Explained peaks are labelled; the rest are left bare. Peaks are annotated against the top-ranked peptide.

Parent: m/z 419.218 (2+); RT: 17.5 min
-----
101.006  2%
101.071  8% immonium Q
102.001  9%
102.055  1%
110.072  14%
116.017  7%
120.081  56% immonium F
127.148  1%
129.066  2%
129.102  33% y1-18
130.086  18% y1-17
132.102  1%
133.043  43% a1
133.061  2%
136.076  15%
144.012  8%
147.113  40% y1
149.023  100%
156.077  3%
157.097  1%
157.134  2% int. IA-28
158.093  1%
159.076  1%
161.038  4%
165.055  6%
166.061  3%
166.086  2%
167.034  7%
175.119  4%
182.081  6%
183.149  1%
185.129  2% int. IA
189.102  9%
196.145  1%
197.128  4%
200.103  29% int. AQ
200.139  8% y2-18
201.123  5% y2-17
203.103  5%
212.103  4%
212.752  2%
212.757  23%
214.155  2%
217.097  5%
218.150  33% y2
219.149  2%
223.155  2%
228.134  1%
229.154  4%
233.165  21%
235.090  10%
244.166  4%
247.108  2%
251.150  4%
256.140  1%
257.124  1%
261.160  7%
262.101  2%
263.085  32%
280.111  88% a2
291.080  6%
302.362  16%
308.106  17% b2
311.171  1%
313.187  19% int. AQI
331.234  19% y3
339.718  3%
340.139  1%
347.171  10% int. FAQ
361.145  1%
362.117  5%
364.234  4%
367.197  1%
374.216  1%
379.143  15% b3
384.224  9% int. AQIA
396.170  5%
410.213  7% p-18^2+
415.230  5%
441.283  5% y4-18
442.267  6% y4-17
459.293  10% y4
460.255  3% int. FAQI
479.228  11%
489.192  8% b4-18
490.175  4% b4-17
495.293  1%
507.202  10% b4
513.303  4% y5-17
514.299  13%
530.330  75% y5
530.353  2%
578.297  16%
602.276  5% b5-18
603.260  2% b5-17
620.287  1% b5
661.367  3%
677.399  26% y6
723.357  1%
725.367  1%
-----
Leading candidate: C(+57.02)FAQIAK
Chance of being right: 99%
Elemental formula: C37H60N10O10S; Calculated mass: 836.4215 Da; Explained intensity: 58%

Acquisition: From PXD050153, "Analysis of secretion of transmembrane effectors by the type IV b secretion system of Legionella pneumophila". Source species: Legionella pneumophila. The protease here was trypsin. Note that the data were acquired on Q Exactive with HCD fragmentation.